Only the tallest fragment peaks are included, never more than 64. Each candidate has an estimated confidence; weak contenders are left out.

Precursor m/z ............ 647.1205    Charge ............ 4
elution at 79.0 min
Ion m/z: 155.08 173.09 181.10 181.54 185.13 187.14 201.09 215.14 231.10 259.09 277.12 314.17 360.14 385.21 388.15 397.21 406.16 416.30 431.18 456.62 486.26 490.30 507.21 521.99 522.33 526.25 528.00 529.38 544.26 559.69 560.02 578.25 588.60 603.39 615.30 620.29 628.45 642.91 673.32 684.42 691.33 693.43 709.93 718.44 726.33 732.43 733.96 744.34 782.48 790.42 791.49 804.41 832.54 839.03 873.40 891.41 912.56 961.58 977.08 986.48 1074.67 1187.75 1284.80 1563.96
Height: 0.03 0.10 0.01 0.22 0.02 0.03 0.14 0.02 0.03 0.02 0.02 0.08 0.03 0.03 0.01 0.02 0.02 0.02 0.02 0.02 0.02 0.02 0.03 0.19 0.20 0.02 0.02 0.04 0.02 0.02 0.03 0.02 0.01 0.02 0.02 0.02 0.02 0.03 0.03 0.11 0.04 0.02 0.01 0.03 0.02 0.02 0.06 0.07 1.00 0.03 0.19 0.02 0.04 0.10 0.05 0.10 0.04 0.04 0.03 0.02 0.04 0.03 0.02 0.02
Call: AELATEEFLPVTPILEGFVILRK (confident, 99%)
PTMs: none | Precursor error: +0.5 ppm | Cleavages seen: 17 of 22 | Protein: 26S proteasome non-ATPase regulatory subunit 2 (PSMD2, Q13200) | Measured neutral mass: 2584.453 Da
Peak labels: 173.09 = a_2; 185.13 = LA internal; 201.09 = b_2; 231.10 = TE internal; 259.09 = EE internal; 277.12 = EF internal; 314.17 = b_3; 360.14 = TEE internal; 385.21 = b_4; 388.15 = EEF-H2O internal; 406.16 = EEF internal; 416.30 = y_3; 431.18 = ATEE internal; 486.26 = b_5; 507.21 = TEEF internal; 528.00 = y_14+++; 529.38 = y_4; 615.30 = b_6; 628.45 = y_5; 642.91 = y_11++; 684.42 = y_12-H2O++; 693.43 = y_12++; 726.33 = b_7-H2O; 733.96 = y_13-H2O++; 744.34 = b_7; 782.48 = y_14-H2O++; 791.49 = y_14++; 832.54 = y_7; 839.03 = y_15-H2O++; 873.40 = b_8-H2O; 891.41 = b_8; 912.56 = y_16-H2O++; 961.58 = y_8; 977.08 = y_17-H2O++; 986.48 = b_9-H2O; 1074.67 = y_9; 1187.75 = y_10; 1284.80 = y_11; 1563.96 = y_14-H2O

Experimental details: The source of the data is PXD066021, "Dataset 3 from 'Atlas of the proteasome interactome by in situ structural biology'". Source organism: Homo sapiens. Sample details: strain: HCT116; material: cells; genotype: RPN11 biotin-TEV tagged knock-in; treatment: in situ SDA UV crosslinking. The digestion used trypsin. Mass spectrometer used: Orbitrap Eclipse.